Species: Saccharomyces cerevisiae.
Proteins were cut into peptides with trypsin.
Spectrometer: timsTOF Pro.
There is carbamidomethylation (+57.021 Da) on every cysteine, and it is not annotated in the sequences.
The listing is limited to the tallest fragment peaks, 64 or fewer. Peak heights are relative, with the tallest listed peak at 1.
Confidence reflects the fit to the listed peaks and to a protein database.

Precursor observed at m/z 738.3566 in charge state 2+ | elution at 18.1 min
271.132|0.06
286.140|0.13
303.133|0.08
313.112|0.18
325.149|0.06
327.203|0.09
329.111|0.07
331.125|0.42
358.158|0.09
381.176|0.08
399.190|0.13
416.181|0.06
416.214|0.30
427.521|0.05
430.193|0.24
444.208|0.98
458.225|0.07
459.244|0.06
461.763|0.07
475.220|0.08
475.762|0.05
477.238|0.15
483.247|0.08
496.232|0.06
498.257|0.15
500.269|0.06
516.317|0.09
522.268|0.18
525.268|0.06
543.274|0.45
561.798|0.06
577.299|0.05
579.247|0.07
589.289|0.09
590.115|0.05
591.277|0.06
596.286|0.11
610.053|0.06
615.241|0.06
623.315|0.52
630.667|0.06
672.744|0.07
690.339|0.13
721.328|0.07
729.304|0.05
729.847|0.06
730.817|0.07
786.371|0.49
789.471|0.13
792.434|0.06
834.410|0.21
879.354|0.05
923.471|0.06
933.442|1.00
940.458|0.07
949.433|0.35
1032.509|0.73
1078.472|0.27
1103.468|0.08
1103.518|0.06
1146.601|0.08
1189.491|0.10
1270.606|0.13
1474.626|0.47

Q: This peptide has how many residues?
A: 12 residues long.

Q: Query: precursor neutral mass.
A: Multiplying (m/z − 1.00728) by 2 gives a neutral mass of 1474.699 Da.

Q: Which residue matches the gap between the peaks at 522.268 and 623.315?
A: Here the gap is 101.047, a match for threonine (T) with its residue mass of 101.048.

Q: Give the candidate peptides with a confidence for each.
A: DTNIVFYTSPYR
Certainty: very likely
Runners-up: n/a

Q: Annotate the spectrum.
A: 303.133 a3, 313.112 b3-H2O, 327.203 int(NIV), 331.125 b3, 416.214 a4, 444.208 b4, 458.225 y7-H2O^2, 522.268 y4, 525.268 b5-H2O, 543.274 b5, 623.315 y5, 690.339 b6, 729.847 parent-NH3^2, 786.371 y6, 933.442 y7, 1032.509 y8
Probably co-isolated: DGLLEDPDNVSFR, charge 2, m/z 738.85; its peaks: 286.140 b3, 834.410 y7, 949.433 y8, 1078.472 y9